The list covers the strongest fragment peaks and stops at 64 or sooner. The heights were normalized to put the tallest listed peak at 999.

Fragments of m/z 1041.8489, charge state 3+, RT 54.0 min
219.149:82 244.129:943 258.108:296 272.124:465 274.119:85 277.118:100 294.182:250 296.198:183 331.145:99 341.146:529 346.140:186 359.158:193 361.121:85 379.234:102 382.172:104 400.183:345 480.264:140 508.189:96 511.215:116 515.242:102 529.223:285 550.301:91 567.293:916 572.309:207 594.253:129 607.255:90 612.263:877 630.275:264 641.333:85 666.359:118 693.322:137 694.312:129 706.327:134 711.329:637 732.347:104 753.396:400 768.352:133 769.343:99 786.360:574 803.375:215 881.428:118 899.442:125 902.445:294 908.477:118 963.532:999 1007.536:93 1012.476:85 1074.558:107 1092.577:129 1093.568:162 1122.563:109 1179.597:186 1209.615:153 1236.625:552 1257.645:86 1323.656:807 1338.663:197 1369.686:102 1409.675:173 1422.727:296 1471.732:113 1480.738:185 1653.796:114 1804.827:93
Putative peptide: [Carbamidomethyl]-DVQETVGLPVVFEC[Carbamidomethyl]AVSGSEPISVSWFK, medium
Precursor neutral mass: 3122.525 Da
Fragment ions:
a2	244.129
int QE	258.108
b2	272.124
int SW	274.119
int FE	277.118
y2	294.182
int PVV	296.198
int C[Carbamidomethyl]AV	331.145
int QET-H2O	341.146
int QET	359.158
int EC[Carbamidomethyl]A	361.121
b3-H2O	382.172
b3	400.183
y3	480.264
int FEC[Carbamidomethyl]A	508.189
b4-H2O	511.215
b4	529.223
y4	567.293
int PVVFE	572.309
b5-H2O	612.263
b5	630.275
y5	666.359
b6-H2O	711.329
y6	753.396
b7-H2O	768.352
b7-NH3	769.343
b7	786.360
b8-H2O	881.428
b8	899.442
y8	963.532
y9-H2O	1074.558
y9	1092.577
y10	1179.597
y11	1236.625
y12	1323.656
y13	1422.727
y15	1653.796

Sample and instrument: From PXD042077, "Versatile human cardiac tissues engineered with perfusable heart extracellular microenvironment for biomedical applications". Species of origin: Sus scrofa domesticus. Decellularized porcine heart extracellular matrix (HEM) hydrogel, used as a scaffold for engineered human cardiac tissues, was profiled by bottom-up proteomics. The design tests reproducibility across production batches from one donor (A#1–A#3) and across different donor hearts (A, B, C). Sample details: material: decellularized heart extracellular matrix hydrogel. The proteins were cleaved with trypsin. Instrument and fragmentation method: Q Exactive HF, HCD.